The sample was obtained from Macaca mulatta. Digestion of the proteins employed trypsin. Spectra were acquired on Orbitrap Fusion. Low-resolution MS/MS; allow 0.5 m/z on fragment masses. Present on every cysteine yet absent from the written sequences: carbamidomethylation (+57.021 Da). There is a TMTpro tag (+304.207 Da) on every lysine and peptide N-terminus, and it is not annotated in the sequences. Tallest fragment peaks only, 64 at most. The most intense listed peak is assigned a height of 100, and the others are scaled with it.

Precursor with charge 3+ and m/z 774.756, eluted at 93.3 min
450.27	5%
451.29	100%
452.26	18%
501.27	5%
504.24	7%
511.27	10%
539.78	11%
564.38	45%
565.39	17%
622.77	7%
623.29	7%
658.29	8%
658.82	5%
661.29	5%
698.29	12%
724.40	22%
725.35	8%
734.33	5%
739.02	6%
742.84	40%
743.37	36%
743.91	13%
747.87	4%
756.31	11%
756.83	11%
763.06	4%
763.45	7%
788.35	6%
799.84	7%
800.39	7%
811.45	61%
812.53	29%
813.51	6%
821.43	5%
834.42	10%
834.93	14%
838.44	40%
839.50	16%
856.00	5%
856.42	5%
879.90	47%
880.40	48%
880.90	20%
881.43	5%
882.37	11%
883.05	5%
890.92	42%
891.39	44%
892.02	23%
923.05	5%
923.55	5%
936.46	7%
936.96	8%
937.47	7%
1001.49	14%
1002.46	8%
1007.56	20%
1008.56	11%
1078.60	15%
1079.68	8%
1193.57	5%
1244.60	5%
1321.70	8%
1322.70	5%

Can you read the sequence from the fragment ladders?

The precursor at m/z 774.756, charge 3+, has a neutral mass of 2321.246 Da.

y series, C-terminal end first, starting from the mass of water plus a proton (19.018):
y1 451.29: +432.27 = K(+304.21)
y2 564.38: +113.09 = L/I
y3 724.40: +160.02 = C(+57.02)
y4 838.44: +114.04 = N
y5 1001.49: +163.05 = Y
y7 1244.60: +243.11 = a gap, perhaps D + Q, or E + N, or G + W, or R + S
Last y -> MH+ (whole peptide): 1077.65 = a gap, not read here

Start at 1.007 (a proton) and follow the b series from the N-terminus:
b ion 698.29: +697.28 = a gap, not read here
b ion 811.45: +113.16 = L/I
b ion 1007.56: +196.11 = a gap, perhaps P + V
b ion 1078.60: +71.04 = A
b ion 1193.57: +114.97 = D
b ion 1321.70: +128.13 = Q

Together the steps give [697.28 Da]L[196.11 Da]ADQYNCLK, with each open stretch written as its mass. I and L are not distinguished.

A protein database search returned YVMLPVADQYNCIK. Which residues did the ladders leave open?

The gap of 697.28 is (+304.21)-YVM, calculated 697.379.
The gap of 196.11 is PV, calculated 196.121.
Total: 2321.241 Da calculated, 2321.246 Da from the precursor.

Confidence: 0.99
Fragment assignments: y1 (451.29) | y1 isotope (452.26) | y5++ (501.27) | b7++ (539.78) | y2 (564.38) | y2 isotope (565.39) | y7++ (622.77) | y8++ (658.29) | b9++ (661.29) | b3 (698.29) | y3 (724.40) | y3 isotope (725.35) | b10++ (742.84) | y10++ (756.83) | b11++ (799.84) | b4 (811.45) | b4 isotope (812.53) | y4-NH3 (821.43) | y4 (838.44) | y4 isotope (839.50) | b12++ (880.40) | b13++ (936.96) | y5 (1001.49) | y5 isotope (1002.46) | b6 (1007.56) | b6 isotope (1008.56) | b7 (1078.60) | b7 isotope (1079.68) | b8 (1193.57) | y7 (1244.60) | b9 (1321.70) | b9 isotope (1322.70)